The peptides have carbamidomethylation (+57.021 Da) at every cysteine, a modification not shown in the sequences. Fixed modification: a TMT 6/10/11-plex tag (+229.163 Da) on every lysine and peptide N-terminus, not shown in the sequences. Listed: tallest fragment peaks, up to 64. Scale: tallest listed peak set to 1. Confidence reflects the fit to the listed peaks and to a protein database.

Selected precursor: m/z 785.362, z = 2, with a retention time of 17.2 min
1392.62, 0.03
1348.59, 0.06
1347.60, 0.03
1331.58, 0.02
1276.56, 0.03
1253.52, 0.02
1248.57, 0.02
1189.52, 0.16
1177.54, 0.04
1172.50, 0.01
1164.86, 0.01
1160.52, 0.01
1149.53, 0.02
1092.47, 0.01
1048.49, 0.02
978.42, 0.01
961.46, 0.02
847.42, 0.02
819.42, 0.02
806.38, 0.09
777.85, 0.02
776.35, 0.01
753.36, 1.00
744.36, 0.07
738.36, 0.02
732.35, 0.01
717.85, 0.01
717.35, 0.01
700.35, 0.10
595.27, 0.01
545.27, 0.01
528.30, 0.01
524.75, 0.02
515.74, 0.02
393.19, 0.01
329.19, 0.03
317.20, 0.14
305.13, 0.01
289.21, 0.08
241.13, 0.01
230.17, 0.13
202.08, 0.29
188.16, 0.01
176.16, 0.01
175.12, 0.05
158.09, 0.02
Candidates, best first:
1) SPNGDFNSEAM[Oxidation]R [firm, 99%]
PTMs: oxidation on M11 | Theoretical neutral mass: 1568.7092 Da | Backbone bonds with an ion: 9 of 11 | Order not shown by the fragments: P2-N3, G4-D5
Ions assigned:
m/z 175.12: y1
m/z 393.19: y3
m/z 1253.52: y11
m/z 317.20: b1
m/z 528.30: b3
m/z 700.35: b5
m/z 847.42: b6
m/z 961.46: b7
m/z 1048.49: b8
m/z 1177.54: b9
m/z 1248.57: b10
m/z 158.09: y1-NH3
m/z 305.13: y2-NH3
m/z 329.19: y3-CH4SO
m/z 545.27: y5-CH4SO
m/z 806.38: y7-CH4SO
m/z 978.42: y9-CH4SO
m/z 1092.47: y10-CH4SO
m/z 1189.52: y11-CH4SO
m/z 289.21: a1
m/z 819.42: a6
m/z 1149.53: a9
m/z 753.36: p-CH4SO²⁺
m/z 776.35: p-H2O²⁺
m/z 230.17: tag ion

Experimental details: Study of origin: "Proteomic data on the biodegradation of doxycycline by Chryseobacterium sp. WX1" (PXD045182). organism=Chryseobacterium sp. P567. Experimental condition: strain: WX1; material: cells; time: 24 h; medium: doxycycline degradation medium. The proteins underwent trypsin digestion. MS instrument: Orbitrap Exploris 480 | fragmentation: HCD.